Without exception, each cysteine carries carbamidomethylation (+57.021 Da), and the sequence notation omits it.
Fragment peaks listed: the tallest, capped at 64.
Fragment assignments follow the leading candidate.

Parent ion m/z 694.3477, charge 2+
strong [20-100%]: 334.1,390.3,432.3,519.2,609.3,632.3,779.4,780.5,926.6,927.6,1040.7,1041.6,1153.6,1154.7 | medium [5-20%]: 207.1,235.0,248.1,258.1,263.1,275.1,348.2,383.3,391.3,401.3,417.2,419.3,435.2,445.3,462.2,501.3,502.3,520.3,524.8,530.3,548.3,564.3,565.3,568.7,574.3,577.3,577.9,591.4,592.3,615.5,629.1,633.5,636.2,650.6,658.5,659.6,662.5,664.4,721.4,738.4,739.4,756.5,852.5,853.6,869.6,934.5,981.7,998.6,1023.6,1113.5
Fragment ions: y2 (275.1), y3 (390.3), y4 (519.2), y5 (632.3), y6 (779.4), y7 (926.6), y8 (1040.7), y9 (1153.6), y9^2+ (577.3), b2 (235.0), b3 (348.2), b4 (462.2), b5 (609.3), b6 (756.5), b7 (869.6), b8 (998.6), b9 (1113.5), y2-17 (258.1), y4-18 (501.3), y8-17 (1023.6), b4-17 (445.3), b5-17 (592.3), b6-18 (738.4), b6-17 (739.4), b7-17 (852.5), a2 (207.1), y3 13C (391.3), y4 13C (520.3), y5 13C (633.5), y6 13C (780.5), b7-17 13C (853.6), y7 13C (927.6), y8 13C (1041.6), y9 13C (1154.7)
Top candidate: SFLNFFLEDQK (confident, 99%)
Chemical formula: C66H94N14O19
Theoretical neutral mass: 1386.6820 Da
Precursor error: -0.8 ppm
Intensity explained: 68%
Bond coverage: 8 of 10
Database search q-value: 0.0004
Organism: Mesomycoplasma hyopneumoniae
Precursor neutral mass: 1386.681 Da
Specificity: one end was not made by the enzyme

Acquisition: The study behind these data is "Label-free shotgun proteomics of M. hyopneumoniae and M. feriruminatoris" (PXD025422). The study covers Mesomycoplasma hyopneumoniae 232 and Mycoplasma feriruminatoris. The sample: strain: 232; material: cells; medium: Hayflick medium without glucose with 0.5% sodium pyruvate; time: 48 h growth. Protein cleavage by trypsin. The peptide ions were fragmented by CID; the mass spectrometer was LTQ Orbitrap Velos. Fragment m/z values are accurate only to about 0.5.